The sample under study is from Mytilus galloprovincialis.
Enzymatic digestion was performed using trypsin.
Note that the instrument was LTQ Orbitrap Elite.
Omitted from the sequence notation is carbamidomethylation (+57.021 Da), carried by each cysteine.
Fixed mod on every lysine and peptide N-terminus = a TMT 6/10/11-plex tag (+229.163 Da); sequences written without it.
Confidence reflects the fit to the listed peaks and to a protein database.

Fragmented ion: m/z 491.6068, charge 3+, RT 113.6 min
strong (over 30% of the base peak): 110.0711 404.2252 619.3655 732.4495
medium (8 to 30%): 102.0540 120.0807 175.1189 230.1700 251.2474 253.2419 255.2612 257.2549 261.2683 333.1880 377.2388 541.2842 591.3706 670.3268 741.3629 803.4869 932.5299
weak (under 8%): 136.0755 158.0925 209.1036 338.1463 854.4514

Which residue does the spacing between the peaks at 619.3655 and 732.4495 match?
A difference of 113.0840 is observed; it matches leucine or isoleucine (L/I), residue mass 113.0841.

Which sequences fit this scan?
1. FLELAEHASAR 99%

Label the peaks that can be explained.
  102.05 immonium E
  110.07 immonium H
  120.08 immonium F
  158.09 y1-NH3
  175.12 y1
  209.10 internal HA
  230.17 whole tag
  333.19 y3
  338.15 internal AEH
  377.24 b1
  404.23 y4
  541.28 y5
  591.37 a3
  619.37 b3
  670.33 y6
  732.45 b4
  741.36 y7
  803.49 b5
  854.45 y8
  932.53 b6